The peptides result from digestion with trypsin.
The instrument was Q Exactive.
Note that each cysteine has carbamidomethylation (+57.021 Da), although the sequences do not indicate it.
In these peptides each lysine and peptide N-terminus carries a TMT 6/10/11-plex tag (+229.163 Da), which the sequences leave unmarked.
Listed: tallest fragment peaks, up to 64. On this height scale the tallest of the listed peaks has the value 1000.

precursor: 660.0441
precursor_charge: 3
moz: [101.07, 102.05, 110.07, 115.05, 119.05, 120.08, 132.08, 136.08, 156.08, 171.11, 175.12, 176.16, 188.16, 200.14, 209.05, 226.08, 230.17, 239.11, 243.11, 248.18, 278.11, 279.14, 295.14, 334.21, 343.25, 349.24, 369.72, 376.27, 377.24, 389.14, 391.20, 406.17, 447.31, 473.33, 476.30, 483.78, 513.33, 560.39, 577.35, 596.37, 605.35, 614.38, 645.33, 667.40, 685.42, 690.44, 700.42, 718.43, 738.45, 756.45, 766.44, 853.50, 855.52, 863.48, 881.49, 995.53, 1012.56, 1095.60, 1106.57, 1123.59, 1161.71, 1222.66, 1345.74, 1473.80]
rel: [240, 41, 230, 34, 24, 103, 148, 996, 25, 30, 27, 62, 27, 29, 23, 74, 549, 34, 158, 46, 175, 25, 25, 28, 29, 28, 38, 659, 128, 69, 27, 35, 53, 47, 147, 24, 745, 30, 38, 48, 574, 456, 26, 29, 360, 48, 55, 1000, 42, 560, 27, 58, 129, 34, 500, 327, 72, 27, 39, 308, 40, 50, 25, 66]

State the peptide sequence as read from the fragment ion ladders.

Precursor m/z = 660.0441, charge = 3+, neutral mass = 1977.110 Da.

Series: y; read from: C-terminus; start: water plus a proton (19.018):
y1 376.27: +357.25 = K(+229.16)
y2 513.33: +137.06 = H
y3 614.38: +101.05 = T
y4 685.42: +71.04 = A
y5 756.45: +71.03 = A
y6 855.52: +99.07 = V
From the final y ion to the full peptide (MH+): 1122.60 = residues left unassigned

The b series is read from the N-terminus and starts from a proton (1.007):
b1 377.24: +376.23 = F with the terminal +229.16
b2 476.30: +99.06 = V
b3 605.35: +129.05 = E
b4 718.43: +113.08 = L/I
b5 881.49: +163.06 = Y
b6 995.53: +114.04 = N
b7 1123.59: +128.06 = Q
b8 1222.66: +99.07 = V

With a calculated mass of 1977.109 Da, FVELYNQVAATHK is the matched peptide. Caveat: nothing in these steps tells L from I.

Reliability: 0.99
Explained peaks:
101.07,immonium Q
102.05,immonium E
110.07,immonium H
120.08,immonium F
136.08,immonium Y
171.11,VA internal
230.17,intact tag
239.11,TH internal
243.11,NQ internal
278.11,YN internal
334.21,y4-H2O^2
349.24,a1
369.72,y5-H2O^2
376.27,y1
377.24,b1
391.20,LYN internal
406.17,YNQ internal
476.30,b2
483.78,y7-NH3^2
513.33,y2
577.35,a3
596.37,y3-H2O
605.35,b3
614.38,y3
667.40,y4-H2O
685.42,y4
690.44,a4
700.42,b4-H2O
718.43,b4
738.45,y5-H2O
756.45,y5
853.50,a5
855.52,y6
863.48,b5-H2O
881.49,b5
995.53,b6
1095.60,a7
1106.57,b7-NH3
1123.59,b7
1222.66,b8